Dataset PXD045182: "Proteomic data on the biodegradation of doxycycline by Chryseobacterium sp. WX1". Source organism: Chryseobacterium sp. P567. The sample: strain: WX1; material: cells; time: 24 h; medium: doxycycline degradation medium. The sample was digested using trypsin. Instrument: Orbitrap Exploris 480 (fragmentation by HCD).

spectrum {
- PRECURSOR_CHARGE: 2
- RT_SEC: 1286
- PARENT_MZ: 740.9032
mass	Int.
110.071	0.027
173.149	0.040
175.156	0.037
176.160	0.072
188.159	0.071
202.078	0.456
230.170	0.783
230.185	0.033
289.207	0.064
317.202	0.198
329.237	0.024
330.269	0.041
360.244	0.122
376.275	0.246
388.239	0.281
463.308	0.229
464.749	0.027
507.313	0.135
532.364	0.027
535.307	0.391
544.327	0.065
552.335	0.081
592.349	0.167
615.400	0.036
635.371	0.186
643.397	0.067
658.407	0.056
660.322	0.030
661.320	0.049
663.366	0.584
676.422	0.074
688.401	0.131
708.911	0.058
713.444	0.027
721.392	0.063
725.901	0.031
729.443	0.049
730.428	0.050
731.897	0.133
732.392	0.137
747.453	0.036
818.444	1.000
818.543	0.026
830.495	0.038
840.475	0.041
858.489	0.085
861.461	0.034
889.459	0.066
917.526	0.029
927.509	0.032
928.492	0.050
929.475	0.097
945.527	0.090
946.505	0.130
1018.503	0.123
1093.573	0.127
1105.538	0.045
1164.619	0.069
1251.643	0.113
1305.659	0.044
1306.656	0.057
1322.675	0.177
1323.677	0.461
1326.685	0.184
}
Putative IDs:
1. [+229.1629]-SAFQPEESK[+229.1629] (confidence 99%)
Modifications: a TMT 6/10/11-plex tag on the N-terminus and a TMT 6/10/11-plex tag on K9
Calculated mass: 1479.7975 Da
Precursor error: -3.8 ppm
Explained intensity: 64%
Bond coverage: 8 of 8
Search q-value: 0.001
Order not shown by the fragments: none
Annotation: 376.275 = y1, 463.308 = y2, 592.349 = y3, 721.392 = y4, 818.444 = y5, 946.505 = y6, 1093.573 = y7, 1164.619 = y8, 317.202 = b1, 388.239 = b2, 535.307 = b3, 663.366 = b4, 889.459 = b6, 1018.503 = b7, 1105.538 = b8, 928.492 = y6-H2O, 929.475 = y6-NH3, 464.749 = y6-H2O^2+, 289.207 = a1, 360.244 = a2, 507.313 = a3, 635.371 = a4, 861.461 = a6, 731.897 = p-H2O^2+, 732.392 = p-NH3^2+, 230.170 = cleaved tag